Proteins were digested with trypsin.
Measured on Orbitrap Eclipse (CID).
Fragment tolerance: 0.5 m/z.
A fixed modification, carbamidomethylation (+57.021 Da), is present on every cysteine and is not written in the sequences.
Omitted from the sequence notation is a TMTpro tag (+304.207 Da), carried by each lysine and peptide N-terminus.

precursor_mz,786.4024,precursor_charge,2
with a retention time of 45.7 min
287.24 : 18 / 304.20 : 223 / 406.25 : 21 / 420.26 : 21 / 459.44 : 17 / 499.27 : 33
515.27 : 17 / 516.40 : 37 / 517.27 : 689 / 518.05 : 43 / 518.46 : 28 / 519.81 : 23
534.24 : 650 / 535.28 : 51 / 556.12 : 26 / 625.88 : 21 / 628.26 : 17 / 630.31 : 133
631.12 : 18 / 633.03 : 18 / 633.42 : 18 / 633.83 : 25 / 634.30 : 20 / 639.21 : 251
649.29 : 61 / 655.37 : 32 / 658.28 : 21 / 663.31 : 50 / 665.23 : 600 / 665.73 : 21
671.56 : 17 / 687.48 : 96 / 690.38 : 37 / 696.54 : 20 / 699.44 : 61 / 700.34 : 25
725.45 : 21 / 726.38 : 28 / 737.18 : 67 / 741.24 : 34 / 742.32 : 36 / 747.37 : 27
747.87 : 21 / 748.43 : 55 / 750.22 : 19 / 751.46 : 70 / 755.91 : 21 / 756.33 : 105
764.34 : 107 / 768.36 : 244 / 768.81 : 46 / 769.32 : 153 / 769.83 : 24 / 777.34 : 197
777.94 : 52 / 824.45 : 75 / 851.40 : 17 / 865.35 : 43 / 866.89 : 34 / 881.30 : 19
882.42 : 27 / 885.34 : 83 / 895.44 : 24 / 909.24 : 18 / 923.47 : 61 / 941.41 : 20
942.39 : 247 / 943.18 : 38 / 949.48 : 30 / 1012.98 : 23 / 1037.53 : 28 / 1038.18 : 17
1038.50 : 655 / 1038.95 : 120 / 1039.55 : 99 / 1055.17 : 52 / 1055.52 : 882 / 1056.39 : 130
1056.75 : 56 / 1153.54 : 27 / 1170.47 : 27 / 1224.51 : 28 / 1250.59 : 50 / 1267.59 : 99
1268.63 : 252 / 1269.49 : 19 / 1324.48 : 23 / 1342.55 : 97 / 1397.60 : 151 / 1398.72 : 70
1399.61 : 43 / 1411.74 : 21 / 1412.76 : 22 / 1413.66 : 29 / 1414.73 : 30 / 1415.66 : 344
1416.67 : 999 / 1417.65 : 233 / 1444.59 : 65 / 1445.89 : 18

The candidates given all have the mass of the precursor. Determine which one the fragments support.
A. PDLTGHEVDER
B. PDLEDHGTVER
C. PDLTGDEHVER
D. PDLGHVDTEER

Option D.

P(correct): 99%
Annotation:
y2: 304.20
b2-H2O: 499.27
b2: 517.27
y4: 534.24
y4 isotope: 535.28
b3: 630.31
b3 isotope: 631.12
y5: 649.29
b4: 687.48
y6: 748.43
prec-H2O++: 777.34
b5: 824.45
y7: 885.34
b6: 923.47
y8: 942.39
y9-H2O: 1037.53
b7: 1038.50
y9: 1055.52
y9 isotope: 1056.39
y10-NH3: 1153.54
y10: 1170.47
b9-H2O: 1250.59
b9: 1268.63
b9 isotope: 1269.49
b10: 1397.60
b10 isotope: 1398.72